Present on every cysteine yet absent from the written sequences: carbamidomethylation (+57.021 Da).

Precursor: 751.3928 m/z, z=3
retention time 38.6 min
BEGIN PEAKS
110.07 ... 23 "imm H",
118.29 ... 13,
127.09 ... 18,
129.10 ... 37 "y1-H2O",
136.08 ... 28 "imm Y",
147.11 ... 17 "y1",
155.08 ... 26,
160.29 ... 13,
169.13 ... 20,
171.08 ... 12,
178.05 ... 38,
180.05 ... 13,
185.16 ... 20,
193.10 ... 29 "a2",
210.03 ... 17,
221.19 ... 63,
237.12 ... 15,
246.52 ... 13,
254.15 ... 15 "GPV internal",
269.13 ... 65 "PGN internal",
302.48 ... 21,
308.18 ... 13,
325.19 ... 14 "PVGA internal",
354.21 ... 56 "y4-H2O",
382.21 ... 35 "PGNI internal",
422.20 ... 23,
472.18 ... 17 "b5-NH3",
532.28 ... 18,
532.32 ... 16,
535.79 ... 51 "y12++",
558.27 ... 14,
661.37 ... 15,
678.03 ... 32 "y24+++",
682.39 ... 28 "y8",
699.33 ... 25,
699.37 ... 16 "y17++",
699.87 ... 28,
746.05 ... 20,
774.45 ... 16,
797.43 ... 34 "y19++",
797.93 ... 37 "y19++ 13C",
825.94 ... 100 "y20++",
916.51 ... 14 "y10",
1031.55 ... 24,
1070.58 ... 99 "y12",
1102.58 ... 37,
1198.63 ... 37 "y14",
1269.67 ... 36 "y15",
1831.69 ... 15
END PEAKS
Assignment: GYPGNIGPVGAAGAPGPHGPVGPAGK
Reliability: 0.90
PTMs: none | Formula: C101H154N30O29 | Precursor error: +3.0 ppm | Matched intensity: 59% | Cleavages seen: 10 of 25 | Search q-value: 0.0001 | Protein match: Collagen alpha-2(I) chain (COL1A2, P08123) | Location: 949-974 | Protein's organism: Homo sapiens | Measured neutral mass: 2251.157 Da | Stretches of unproven order: G1-Y2, P3-I6, P8-V9, G10-A11, G13-A14, P15-G16, P17-H18, G19-G25

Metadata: Sample: Homo sapiens. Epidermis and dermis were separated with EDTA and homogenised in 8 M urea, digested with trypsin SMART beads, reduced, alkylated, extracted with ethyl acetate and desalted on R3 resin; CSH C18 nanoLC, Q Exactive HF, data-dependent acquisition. Proteins were subjected to digestion with trypsin.